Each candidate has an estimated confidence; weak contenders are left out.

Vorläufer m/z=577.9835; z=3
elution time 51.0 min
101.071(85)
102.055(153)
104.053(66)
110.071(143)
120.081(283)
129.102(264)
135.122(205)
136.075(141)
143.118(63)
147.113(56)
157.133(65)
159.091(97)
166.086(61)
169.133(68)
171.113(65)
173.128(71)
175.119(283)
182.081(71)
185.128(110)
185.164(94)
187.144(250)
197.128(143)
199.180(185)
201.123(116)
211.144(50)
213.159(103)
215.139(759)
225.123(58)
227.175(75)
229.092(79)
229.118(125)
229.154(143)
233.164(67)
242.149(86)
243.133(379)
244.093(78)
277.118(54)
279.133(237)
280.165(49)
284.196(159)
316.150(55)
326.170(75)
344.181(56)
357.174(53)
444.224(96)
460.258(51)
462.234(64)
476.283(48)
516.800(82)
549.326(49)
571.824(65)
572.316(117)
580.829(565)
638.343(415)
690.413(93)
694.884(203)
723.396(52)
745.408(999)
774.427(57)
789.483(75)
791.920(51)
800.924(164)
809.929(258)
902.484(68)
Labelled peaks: 101.071 [Q immonium], 102.055 [E immonium], 120.081 [F immonium], 175.119 [y1], 201.123 [internal ID-CO], 215.139 [a2], 225.123 [b2-H2O], 229.118 [internal ID], 242.149 [internal QL], 243.133 [b2], 244.093 [internal DQ], 277.118 [internal EF], 326.170 [b3-H2O], 344.181 [b3], 357.174 [internal IDQ], 460.258 [y7++], 516.800 [y8++], 549.326 [y4], 571.824 [y9-H2O++], 580.829 [y9++], 638.343 [y10++], 694.884 [y11++], 745.408 [y12++], 774.427 [y6-NH3], 800.924 [y13-H2O++], 809.929 [y13++], 902.484 [y7-NH3]
Candidates, best first:
1. LETIDQLQLEFARR, 99%
Modified residues: none; Formula: C76H126N22O24; Mass error: -1.7 ppm; Bonds covered: 9 of 13; Source protein: Alpha-actinin-3 (Actn3, O88990); Residues: 517-530; Species: Mus musculus; Peptide ends: one end was not made by the enzyme

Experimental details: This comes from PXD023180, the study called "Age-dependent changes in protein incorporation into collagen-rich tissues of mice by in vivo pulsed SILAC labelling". The origin of the sample is Mus musculus. Recorded for this sample: treatment: pulsed SILAC heavy lysine diet. Proteolysis was carried out with trypsin. Acquired with HCD fragmentation.